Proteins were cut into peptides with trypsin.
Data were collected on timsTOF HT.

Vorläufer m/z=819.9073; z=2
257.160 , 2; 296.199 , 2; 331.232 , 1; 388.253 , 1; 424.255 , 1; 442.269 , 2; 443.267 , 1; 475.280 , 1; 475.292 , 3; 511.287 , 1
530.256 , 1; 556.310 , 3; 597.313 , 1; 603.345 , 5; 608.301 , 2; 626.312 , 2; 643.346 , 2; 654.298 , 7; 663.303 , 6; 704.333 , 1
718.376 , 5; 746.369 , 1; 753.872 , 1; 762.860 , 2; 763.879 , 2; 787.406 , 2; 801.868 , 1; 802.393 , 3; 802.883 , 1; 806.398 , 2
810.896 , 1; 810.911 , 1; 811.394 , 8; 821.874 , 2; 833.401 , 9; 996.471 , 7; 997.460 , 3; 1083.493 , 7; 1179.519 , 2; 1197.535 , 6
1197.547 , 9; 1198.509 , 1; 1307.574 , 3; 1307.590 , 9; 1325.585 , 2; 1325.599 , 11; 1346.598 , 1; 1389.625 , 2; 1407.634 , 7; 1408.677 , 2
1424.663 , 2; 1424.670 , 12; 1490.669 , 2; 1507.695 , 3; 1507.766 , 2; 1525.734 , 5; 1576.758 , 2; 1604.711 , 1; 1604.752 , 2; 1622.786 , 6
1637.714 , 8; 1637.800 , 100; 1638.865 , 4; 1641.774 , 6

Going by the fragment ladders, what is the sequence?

At charge 2+, a precursor m/z of 819.9073 gives a neutral mass of 1637.800 Da.

y series from the C-terminal end, starting value H2O + H+ (19.018):
y 388.253: +369.235 = a gap (residues unknown)
y 475.292: +87.039 = S
y 603.345: +128.053 = Q
y 718.376: +115.031 = D
y 833.401: +115.025 = D
y 996.471: +163.070 = Y
y 1083.493: +87.022 = S
y 1197.535: +114.042 = N
y 1325.599: +128.064 = Q
y 1424.663: +99.064 = V
How far from the last y ion to MH+? 214.14 = a gap that may be L/I + T (this step gives no order)

b ladder (N-terminus first), start = proton (1.007):
b 442.269: +441.262 = a gap (residues unknown)
b 556.310: +114.041 = N
b 643.346: +87.036 = S
b 806.398: +163.052 = Y

The steps fix <214.14>VQNSYDDQS<369.235>, where a mass stands for residues that they leave open.

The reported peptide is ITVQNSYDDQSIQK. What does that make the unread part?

IT accounts for the 214.14 gap (calc. 214.132).
IQK accounts for the 369.235 gap (calc. 369.238).
Calculated mass 1637.790 Da; observed 1637.800 Da.

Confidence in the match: confident, 99%
Fragment assignments:
388.25: y3
475.29: y4
603.35: y5
718.38: y6
833.40: y7
996.47: y8
1083.49: y9
1197.54: y10
1325.60: y11
663.30: y11^2+
1424.66: y12
1525.73: y13
442.27: b4
556.31: b5
643.35: b6
806.40: b7
257.16: y2-H2O
1179.52: y10-H2O
1307.59: y11-H2O
654.30: y11-H2O^2+
1407.63: y12-NH3
704.33: y12-NH3^2+
1507.70: y13-H2O
296.20: b3-H2O
424.26: b4-H2O
626.31: b6-NH3
1346.60: b12-H2O
810.90: precursor-H2O^2+
811.39: precursor-NH3^2+